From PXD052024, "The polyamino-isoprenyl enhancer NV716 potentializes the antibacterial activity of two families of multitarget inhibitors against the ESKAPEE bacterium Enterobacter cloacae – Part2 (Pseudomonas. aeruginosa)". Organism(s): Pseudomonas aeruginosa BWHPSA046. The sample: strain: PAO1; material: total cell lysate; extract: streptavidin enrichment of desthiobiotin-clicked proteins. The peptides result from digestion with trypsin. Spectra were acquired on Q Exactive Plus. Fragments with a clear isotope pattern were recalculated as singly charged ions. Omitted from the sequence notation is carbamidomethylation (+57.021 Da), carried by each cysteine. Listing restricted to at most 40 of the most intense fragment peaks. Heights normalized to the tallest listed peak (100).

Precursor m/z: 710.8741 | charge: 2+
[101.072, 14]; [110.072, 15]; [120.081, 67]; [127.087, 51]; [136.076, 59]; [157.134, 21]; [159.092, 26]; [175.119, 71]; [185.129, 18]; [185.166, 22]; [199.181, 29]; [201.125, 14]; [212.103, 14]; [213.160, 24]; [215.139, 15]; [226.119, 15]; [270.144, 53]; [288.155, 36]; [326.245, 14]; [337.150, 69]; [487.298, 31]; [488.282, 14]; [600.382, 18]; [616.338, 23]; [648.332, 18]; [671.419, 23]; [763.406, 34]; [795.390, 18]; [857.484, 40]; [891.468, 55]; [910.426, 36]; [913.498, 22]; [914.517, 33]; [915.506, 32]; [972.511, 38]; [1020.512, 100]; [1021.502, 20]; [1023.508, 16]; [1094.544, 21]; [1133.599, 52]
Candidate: SSLIEQFQALER
Confidence in the match: 0.99
Error: -1.5 ppm; Bond coverage: 7 of 11; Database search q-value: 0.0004; Neutral mass: 1419.734 Da
Peaks accounted for: 101.07 -> imm(Q) | 120.08 -> imm(F) | 175.12 -> y(1) | 270.14 -> b(3)-18 | 288.16 -> b(3) | 488.28 -> y(4) | 616.34 -> y(5) | 763.41 -> y(6) | 891.47 -> y(7) | 1020.51 -> y(8) | 1133.60 -> y(9)